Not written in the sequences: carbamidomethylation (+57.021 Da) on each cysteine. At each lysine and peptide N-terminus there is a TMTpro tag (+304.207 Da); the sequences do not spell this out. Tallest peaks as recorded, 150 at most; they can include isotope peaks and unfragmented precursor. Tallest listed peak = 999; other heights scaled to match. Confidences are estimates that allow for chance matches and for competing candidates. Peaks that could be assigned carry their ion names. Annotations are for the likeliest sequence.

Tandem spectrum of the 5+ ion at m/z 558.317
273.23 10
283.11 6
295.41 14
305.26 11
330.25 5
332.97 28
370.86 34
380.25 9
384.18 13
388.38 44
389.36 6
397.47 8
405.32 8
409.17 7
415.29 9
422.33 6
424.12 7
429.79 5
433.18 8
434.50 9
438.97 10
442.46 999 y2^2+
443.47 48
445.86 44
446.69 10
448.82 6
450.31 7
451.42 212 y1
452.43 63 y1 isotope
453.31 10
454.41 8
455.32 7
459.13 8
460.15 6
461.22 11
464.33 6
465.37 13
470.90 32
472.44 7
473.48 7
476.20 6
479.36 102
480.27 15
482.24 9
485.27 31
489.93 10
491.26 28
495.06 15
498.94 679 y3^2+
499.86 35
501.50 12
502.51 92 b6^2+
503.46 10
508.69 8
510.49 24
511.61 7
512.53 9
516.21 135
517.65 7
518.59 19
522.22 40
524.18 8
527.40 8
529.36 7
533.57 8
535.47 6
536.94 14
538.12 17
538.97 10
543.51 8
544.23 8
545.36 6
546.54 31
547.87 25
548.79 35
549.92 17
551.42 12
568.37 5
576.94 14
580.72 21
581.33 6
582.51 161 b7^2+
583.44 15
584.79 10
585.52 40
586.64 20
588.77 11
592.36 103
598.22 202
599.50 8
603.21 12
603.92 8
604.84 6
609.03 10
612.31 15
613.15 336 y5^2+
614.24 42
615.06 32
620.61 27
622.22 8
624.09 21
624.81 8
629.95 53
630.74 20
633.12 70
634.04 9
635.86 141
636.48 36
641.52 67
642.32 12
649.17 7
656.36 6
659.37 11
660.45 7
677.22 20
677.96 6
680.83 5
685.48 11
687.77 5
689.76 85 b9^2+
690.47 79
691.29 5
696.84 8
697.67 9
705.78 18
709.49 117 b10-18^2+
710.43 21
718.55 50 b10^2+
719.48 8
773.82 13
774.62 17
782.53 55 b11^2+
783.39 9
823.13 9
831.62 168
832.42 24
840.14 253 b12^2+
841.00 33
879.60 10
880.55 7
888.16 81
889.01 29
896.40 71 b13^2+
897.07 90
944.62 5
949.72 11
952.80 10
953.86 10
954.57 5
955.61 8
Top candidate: DRVNDVCTNGQDLIKK
Estimated probability: 0.99
Chemical formula: C100[13C]21H206N28[15N]6O37S | Theoretical neutral mass: 2786.5530 Da | Protein: Spectrin alpha chain, non-erythrocytic 1 (SPTAN1, Q13813) | Species: Homo sapiens | Order not fixed by the main ion series: D1-V6, T8-N9

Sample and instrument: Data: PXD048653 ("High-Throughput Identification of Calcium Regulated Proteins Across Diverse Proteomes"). The sample comes from Homo sapiens. The sample: strain: HEK293T; material: cell lysate, soluble fraction after heating; treatment: thermal gradient 42-62 °C (PISA); fraction: 3. Protease: trypsin. Spectra from Orbitrap Eclipse, fragmentation method CID. Fragment m/z values are accurate only to about 0.5.